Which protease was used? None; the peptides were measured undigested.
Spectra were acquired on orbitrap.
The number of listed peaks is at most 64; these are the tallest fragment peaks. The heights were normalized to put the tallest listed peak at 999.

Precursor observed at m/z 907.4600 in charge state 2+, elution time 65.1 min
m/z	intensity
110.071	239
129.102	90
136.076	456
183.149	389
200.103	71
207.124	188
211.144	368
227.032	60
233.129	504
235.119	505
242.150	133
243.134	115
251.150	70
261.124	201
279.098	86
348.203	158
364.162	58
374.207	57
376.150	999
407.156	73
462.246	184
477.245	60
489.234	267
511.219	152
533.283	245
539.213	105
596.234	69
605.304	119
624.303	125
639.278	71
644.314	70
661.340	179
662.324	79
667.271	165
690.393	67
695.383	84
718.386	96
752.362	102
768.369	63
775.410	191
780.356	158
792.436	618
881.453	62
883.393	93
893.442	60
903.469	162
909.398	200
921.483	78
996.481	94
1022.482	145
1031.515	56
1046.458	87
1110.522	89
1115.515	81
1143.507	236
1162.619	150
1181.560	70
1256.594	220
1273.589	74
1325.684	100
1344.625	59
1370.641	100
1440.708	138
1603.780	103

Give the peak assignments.
Imm-H (110.071); Imm-Y (136.076); a2 (183.149); b2 (211.144); y2-H2O (242.150); y2-NH3 (243.134); int. PHI (348.203); int. EPH (364.162); b3 (374.207); int. PYD (376.150); int. DYGA (407.156); int. PHIN (462.246); int. LEPH (477.245); b4 (489.234); int. PHINA (533.283); int. PYDY (539.213); int. PYDYG (596.234); int. PHINAQ (661.340); int. PYDYGA (667.271); y6 (695.383); a7 (752.362); y7-NH3 (775.410); b7 (780.356); y7 (792.436); b8 (893.442); y8-H2O (903.469); y8 (921.483); b9 (1022.482); y11 (1162.619); b11 (1256.594); y12 (1325.684); y13 (1440.708); y14 (1603.780)

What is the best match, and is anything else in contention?
LPYDYGALEPHINAQI 0.99

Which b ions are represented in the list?
b2, b3, b4, b7, b8, b9 and b11.

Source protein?
Superoxide dismutase [Mn], mitochondrial (SOD2, P04179), residues 31 to 46.